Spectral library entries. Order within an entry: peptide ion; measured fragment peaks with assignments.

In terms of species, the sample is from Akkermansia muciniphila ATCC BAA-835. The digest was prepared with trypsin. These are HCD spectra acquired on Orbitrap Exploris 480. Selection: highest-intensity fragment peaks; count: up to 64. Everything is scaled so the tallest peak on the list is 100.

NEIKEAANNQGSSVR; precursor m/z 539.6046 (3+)
peak 1132.527 4 <y(11)>
peak 1115.501 4 <y(11)-NH3>
peak 1003.488 4 <y(10)>
peak 904.425 3
peak 870.425 7 <b(8)>
peak 864.419 7
peak 853.417 4 <b(8)-NH3>
peak 844.391 7 <y(8)-NH3>
peak 827.359 5
peak 804.472 4
peak 756.384 10 <b(7)>
peak 747.371 13 <y(7)>
peak 741.379 5
peak 730.351 7 <y(7)-NH3>
peak 720.342 10
peak 713.323 5 <b(14)-NH3 2+>
peak 687.363 7 <y(13) 2+>
peak 685.349 7 <b(6)>
peak 678.842 4 <y(13)-NH3 2+>
peak 677.338 4
peak 671.379 4
peak 633.331 19 <y(6)>
peak 630.815 7 <y(12) 2+>
peak 622.307 7 <y(12)-NH3 2+>
peak 616.308 11 <y(6)-NH3>
peak 614.306 7 <b(5)>
peak 613.788 5
peak 531.265 12
peak 530.779 20
peak 530.284 12
peak 528.253 4
peak 522.257 7
peak 518.264 4
peak 515.259 4
peak 505.273 100 <y(5)>
peak 497.280 4
peak 496.286 5
peak 492.739 4 <b(9) 2+>
peak 488.239 4 <y(5)-NH3>
peak 487.259 4 <y(5)-H2O>
peak 484.230 4 <b(9)-NH3 2+>
peak 482.736 4
peak 448.252 22 <y(4)>
peak 432.711 12
peak 400.220 6 <int KEAA>
peak 369.177 5
peak 361.220 18 <y(3)>
peak 357.174 13 <b(3)>
peak 356.672 5
peak 312.155 4
peak 308.164 4 <y(6)-H2O 2+>
peak 274.187 6 <y(2)>
peak 255.145 3
peak 244.093 25 <b(2)>
peak 229.094 7 <int NN>
peak 226.082 11 <b(2)-H2O>
peak 216.098 21 <a(2)>
peak 199.071 4
peak 175.119 19 <y(1)>
peak 147.113 3
peak 129.102 25
peak 110.071 7
peak 102.055 6 <imm E>
peak 101.071 6 <imm Q>
Confidence: 0.99

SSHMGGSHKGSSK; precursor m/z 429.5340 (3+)
peak 975.478 7 <y(10)>
peak 844.426 23 <y(9)>
peak 730.418 34
peak 716.331 7
peak 672.380 34
peak 643.355 14 <y(6)>
peak 629.374 13
peak 626.237 7 <b(7)-H2O>
peak 615.359 9
peak 598.275 10
peak 579.750 12
peak 570.747 7 <b(12) 2+>
peak 557.276 9
peak 556.767 32 <y(11) 2+>
peak 547.760 7 <y(11)-H2O 2+>
peak 506.294 33 <y(5)>
peak 492.720 10
peak 488.235 49 <y(10) 2+>
peak 483.716 9 <b(10) 2+>
peak 479.232 15 <y(10)-H2O 2+>
peak 470.182 7
peak 467.234 12
peak 455.204 9 <b(9) 2+>
peak 443.171 8 <b(4)>
peak 423.531 30 <p-H2O 3+>
peak 422.718 47 <y(9) 2+>
peak 421.250 26
peak 420.757 43
peak 417.530 8
peak 413.712 11 <y(9)-H2O 2+>
peak 411.853 10
peak 407.174 7
peak 400.524 30 <y(12) 3+>
peak 394.519 11
peak 378.199 39 <y(4)>
peak 377.158 8
peak 371.514 94 <y(11) 3+>
peak 368.169 15
peak 365.715 11
peak 365.511 12
peak 360.188 8 <y(4)-H2O>
peak 359.027 11
peak 336.693 8
peak 322.179 14 <y(6) 2+>
peak 312.131 36 <b(3)>
peak 294.120 19 <b(3)-H2O>
peak 276.109 14
peak 269.107 16 <int HM>
peak 264.110 8
peak 259.185 7
peak 234.144 8 <y(2)>
peak 225.098 13 <int SH>
peak 216.135 7 <y(2)-H2O>
peak 193.109 9
peak 186.124 9 <int KG>
peak 175.119 7
peak 175.072 11 <b(2)>
peak 147.113 23 <y(1)>
peak 147.076 20 <a(2)>
peak 130.086 19 <y(1)-NH3>
peak 129.102 100 <y(1)-H2O>
peak 129.066 6
peak 110.071 81 <imm H>
peak 104.053 9 <imm M>
Confidence: 0.99